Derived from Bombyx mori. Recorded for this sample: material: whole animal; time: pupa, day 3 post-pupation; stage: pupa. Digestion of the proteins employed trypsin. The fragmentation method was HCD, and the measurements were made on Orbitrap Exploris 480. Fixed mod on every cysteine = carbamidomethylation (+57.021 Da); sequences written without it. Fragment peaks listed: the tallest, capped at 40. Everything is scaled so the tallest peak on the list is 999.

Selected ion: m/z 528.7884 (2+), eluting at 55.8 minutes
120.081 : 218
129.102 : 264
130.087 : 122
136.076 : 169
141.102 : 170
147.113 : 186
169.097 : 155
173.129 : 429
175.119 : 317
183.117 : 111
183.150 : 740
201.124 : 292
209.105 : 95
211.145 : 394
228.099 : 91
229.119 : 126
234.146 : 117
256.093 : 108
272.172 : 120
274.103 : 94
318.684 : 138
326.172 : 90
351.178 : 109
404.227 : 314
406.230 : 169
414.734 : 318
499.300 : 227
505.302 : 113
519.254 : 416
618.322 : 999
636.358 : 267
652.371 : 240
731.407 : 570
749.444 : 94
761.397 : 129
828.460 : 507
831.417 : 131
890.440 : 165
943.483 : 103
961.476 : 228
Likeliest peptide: IDPLVDTQR - 50% or LDPLVDTQR - 50%
Ion assignments (best match): 175.119: y1, 183.150: int. PL-CO, 201.124: a2, 211.145: int. PL, 229.119: b2, 326.172: b3, 404.227: y3, 414.734: y7++, 519.254: y4, 618.322: y5, 731.407: y6, 828.460: y7, 943.483: y8
Apparently also in the isolation window: DGTMFVTASK/2 at m/z 528.76, with 147.113: y1, 234.146: y2, 274.103: b3, 406.230: y4, 505.302: y5, 652.371: y6